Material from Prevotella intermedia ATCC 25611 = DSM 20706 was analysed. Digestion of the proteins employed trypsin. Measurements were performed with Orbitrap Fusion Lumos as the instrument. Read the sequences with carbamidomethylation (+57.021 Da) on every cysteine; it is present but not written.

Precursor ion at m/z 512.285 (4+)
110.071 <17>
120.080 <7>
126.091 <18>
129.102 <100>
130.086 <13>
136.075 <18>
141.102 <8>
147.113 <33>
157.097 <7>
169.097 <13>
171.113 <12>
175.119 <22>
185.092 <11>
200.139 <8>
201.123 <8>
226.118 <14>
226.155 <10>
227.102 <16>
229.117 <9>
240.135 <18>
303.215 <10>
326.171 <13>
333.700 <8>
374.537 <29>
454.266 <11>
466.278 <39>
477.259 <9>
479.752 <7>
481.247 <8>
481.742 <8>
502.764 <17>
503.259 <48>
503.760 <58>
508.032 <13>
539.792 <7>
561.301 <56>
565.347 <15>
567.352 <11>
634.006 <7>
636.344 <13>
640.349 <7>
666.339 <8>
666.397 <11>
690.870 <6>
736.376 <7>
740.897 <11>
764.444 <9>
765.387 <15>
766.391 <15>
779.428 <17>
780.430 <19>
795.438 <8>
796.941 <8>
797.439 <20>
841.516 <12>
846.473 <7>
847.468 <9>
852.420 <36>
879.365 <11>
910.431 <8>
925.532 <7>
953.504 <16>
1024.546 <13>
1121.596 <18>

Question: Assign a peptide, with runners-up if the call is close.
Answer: KPEVITEKPAGTETVYKR, confident

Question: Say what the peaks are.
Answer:
y1	175.119
y2	303.215
y3	466.278
y4	565.347
y5	666.397
y5 2+	333.700
y6	795.438
y8	953.504
y8 2+	477.259
y9	1024.546
y10	1121.596
y10 2+	561.301
y10 3+	374.537
y14 2+	796.941
y15 2+	846.473
b2	226.155
b4	454.266
b5	567.352
b7	797.439
b8	925.532
b13 2+	690.870
b3-H2O 2+	169.097
b7-H2O	779.428
parent-NH3 4+	508.032
internal TV	201.123
internal PAG	226.118
internal PE	227.102
internal EV	229.117
internal PEV	326.171
Y immonium	136.075